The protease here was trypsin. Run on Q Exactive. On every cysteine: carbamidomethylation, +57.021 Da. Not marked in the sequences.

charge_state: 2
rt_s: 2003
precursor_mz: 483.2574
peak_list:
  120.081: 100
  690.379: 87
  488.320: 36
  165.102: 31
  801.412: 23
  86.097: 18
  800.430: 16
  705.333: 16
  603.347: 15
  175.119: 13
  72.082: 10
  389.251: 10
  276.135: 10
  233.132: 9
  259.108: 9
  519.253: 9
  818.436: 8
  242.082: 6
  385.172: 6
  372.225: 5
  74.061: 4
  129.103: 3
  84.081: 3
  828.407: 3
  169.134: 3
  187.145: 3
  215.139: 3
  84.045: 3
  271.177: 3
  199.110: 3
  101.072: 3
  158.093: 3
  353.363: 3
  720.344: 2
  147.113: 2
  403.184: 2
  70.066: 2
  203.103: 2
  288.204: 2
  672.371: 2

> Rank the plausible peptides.
FQSDVTIR (firm, 99%)

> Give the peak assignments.
175.119 (y1) | 288.204 (y2) | 389.251 (y3) | 488.320 (y4) | 603.347 (y5) | 690.379 (y6) | 818.436 (y7) | 276.135 (b2) | 158.093 (y1-NH3) | 271.177 (y2-NH3) | 372.225 (y3-NH3) | 672.371 (y6-H2O) | 800.430 (y7-H2O) | 801.412 (y7-NH3) | 259.108 (b2-NH3) | 187.145 (int TI-CO) | 215.139 (int TI) | 403.184 (int SDVT) | 72.082 (imm(V)) | 74.061 (imm(T)) | 84.045 (imm(Q-NH3)) | 86.097 (imm(L/I)) | 101.072 (imm(Q)) | 120.081 (imm(F))

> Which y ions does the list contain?
y1, y2, y3, y4, y5, y6 and y7.

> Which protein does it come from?
Phosphocarrier protein HPr (ptsH, A0A0B7GVE2, Treponema phagedenis), residues 29 to 36.

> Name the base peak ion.
You are looking at imm(F) at m/z 120.081, which corresponds to the immonium ion of phenylalanine.

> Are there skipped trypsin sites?
No.